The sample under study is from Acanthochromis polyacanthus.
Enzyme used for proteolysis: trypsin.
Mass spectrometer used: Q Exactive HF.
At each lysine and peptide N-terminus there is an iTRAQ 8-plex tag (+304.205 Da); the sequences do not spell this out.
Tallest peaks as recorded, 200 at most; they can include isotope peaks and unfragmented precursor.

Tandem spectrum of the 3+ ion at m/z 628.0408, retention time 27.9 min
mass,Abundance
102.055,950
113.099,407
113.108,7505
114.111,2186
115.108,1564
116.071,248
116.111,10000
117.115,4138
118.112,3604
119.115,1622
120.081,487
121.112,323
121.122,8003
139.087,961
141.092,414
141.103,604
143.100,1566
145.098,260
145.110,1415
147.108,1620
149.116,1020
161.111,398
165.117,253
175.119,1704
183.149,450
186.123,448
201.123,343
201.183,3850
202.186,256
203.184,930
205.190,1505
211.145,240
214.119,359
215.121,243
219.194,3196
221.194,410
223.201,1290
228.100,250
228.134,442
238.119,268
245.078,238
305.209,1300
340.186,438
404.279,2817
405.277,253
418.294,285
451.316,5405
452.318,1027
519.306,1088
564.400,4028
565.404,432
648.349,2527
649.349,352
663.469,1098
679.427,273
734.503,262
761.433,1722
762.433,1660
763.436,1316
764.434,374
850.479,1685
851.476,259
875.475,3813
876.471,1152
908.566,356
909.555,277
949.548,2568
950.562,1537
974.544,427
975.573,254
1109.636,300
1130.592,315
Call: VDEINVSSAVLK
Confidence: 99%
Modifications: only the fixed ones; Elemental formula: C69[13C]14H144N20[15N]2O26; Intensity explained: 69%; Species: Acanthochromis polyacanthus; Precursor neutral mass: 1881.101 Da
Explained peaks: [(116.111, "reporter"), (121.122, "reporter"), (113.108, "reporter"), (451.316, "y1"), (117.115, "reporter"), (564.400, "y2"), (875.475, "b5"), (118.112, "reporter"), (404.279, "b1"), (648.349, "b3"), (114.111, "reporter"), (761.433, "b4"), (762.433, "b4 isotope"), (119.115, "reporter"), (115.108, "reporter"), (763.436, "b4 2nd isotope"), (305.209, "tag ion"), (876.471, "b5 isotope"), (663.469, "y3"), (519.306, "b2"), (452.318, "y1 isotope"), (102.055, "immonium E"), (186.123, "internal NV-CO"), (228.134, "internal IN"), (565.404, "y2 isotope"), (974.544, "b6"), (764.434, "b4 3rd isotope"), (214.119, "internal NV"), (908.566, "y6"), (649.349, "b3 isotope"), (121.112, "reporter"), (1130.592, "b8-H2O"), (734.503, "y4"), (245.078, "internal DE")]